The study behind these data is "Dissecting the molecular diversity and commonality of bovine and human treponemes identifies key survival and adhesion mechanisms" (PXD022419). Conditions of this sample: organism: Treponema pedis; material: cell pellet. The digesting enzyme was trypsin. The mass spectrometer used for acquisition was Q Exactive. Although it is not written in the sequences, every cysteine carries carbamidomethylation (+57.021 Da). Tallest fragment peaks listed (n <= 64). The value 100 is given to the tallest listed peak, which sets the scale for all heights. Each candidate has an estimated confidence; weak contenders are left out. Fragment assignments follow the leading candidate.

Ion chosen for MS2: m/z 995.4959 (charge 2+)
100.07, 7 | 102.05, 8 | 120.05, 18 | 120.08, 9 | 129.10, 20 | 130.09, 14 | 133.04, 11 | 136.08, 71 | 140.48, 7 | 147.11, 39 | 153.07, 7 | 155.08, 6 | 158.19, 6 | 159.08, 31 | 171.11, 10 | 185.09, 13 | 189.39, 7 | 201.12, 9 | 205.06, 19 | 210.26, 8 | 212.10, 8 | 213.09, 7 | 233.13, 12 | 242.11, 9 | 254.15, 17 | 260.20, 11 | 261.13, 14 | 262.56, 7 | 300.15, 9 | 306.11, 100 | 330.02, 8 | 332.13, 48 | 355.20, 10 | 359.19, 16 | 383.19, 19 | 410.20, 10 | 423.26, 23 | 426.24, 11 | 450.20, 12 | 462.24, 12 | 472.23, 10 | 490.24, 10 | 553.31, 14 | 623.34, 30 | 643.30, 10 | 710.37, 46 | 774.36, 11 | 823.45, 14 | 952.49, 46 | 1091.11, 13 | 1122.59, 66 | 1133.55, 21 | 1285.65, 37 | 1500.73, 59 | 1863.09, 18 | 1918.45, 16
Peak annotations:
147.11	y1
260.20	y2
423.26	y3
623.34	y5
710.37	y6
823.45	y7
952.49	y8
1122.59	y10
1285.65	y11
1500.73	y13
159.08	b2
306.11	b3
490.24	b5
129.10	y1-H2O
130.09	y1-NH3
242.11	b3-CH4SO
355.20	b4-CH4SO
426.24	b5-CH4SO
472.23	b5-H2O
462.24	a5
171.11	int(AV)
201.12	int(LS)
205.06	int(GM[+15.9949])
233.13	int(M[+15.9949]L-CO)
261.13	int(M[+15.9949]L)
300.15	int(AVE)
450.20	int(ATNY)
102.05	imm E
136.08	imm Y
Possible peptides:
- TGM[+15.9949]LATNYAVELSAEYLK 0.99
Modified residues: oxidation on M3
Elemental formula: C88H140N20O30S
Calculated mass: 1988.9765 Da
Precursor mass error: +0.4 ppm
Share of listed intensity explained: 69%
Observed mass: 1988.977 Da